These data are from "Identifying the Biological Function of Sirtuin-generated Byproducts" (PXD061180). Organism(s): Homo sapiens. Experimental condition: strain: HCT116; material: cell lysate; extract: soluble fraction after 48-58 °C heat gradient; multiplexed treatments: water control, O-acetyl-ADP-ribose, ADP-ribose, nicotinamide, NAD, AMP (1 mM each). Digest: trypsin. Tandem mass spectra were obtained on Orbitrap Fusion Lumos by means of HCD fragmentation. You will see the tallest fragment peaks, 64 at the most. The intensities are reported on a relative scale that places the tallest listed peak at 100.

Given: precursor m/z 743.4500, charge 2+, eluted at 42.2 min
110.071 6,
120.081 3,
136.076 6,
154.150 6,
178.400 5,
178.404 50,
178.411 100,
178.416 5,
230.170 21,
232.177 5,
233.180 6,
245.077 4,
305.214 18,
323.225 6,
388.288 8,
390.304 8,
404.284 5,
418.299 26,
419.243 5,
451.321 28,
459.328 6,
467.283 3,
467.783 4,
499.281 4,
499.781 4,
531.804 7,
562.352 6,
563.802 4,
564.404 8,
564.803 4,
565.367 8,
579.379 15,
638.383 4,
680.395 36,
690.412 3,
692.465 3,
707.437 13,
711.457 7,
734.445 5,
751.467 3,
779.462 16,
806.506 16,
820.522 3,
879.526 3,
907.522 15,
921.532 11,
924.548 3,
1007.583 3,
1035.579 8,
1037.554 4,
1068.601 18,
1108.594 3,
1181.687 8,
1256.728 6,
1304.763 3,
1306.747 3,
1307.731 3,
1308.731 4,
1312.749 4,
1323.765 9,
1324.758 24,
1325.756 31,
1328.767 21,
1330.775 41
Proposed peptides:
1. [+304.2071]-IFDLQNK[+304.2071] 85%
2. something unlisted 15%
Calculated mass: 1484.8848 Da; Mass error: +0.4 ppm; Explained intensity: 26%; Bond coverage: 5 of 6; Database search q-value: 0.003; Stretches of unproven order: L4-Q5
Fragment matches:
680.395: b3
451.321: y1
418.299: b1
1068.601: y6
305.214: cleaved tag
806.506: y4
921.532: b5
390.304: a1
1035.579: b6
565.367: b2
734.445: precursor-H2O++
120.081: F immonium
1007.583: a6